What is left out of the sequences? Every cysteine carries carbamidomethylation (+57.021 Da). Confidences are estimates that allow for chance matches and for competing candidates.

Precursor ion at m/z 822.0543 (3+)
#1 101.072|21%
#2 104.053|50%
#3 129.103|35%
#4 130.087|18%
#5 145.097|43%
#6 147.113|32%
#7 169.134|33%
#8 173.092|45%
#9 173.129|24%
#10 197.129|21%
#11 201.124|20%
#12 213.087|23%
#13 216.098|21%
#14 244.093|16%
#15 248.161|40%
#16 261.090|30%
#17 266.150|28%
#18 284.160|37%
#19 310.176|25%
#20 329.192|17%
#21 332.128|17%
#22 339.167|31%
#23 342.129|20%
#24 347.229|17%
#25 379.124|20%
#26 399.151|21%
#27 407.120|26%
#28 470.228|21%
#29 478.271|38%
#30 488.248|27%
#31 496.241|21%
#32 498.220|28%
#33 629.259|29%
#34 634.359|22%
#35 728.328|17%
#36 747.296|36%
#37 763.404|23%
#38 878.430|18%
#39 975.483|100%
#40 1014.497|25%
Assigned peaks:
147.11  y1
248.16  y2
347.23  y3
478.27  y4
634.36  y6
763.40  y7
878.43  y8
975.48  y9
488.25  y9²⁺
173.09  b2
747.30  b7
129.10  y1-H2O
130.09  y1-NH3
145.10  a2
169.13  int. PV-CO
173.13  int. SL-CO
197.13  int. PV
201.12  int. SL
213.09  int. PD
216.10  int. TN
244.09  int. DQ
261.09  int. ME
266.15  int. PVS-H2O
284.16  int. PVS
332.13  int. AME
342.13  int. PDE
399.15  int. PDEG
498.22  int. PDEGV
629.26  int. PDEGVM
101.07  imm. Q
104.05  imm. M
Potential peptides:
#1 TAMEADQPVSLTNMPDEGVMVTK | probable, 90%
Calculated monoisotopic mass: 2463.1331 Da
Organism: Homo sapiens
Precursor neutral mass: 2463.141 Da
Order not shown by the fragments: T1-A2, M3-Q7, P8-M14, G18-V19

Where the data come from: Species: Homo sapiens. Sample details: material: PBMC supernatant (secretome). These are HCD spectra.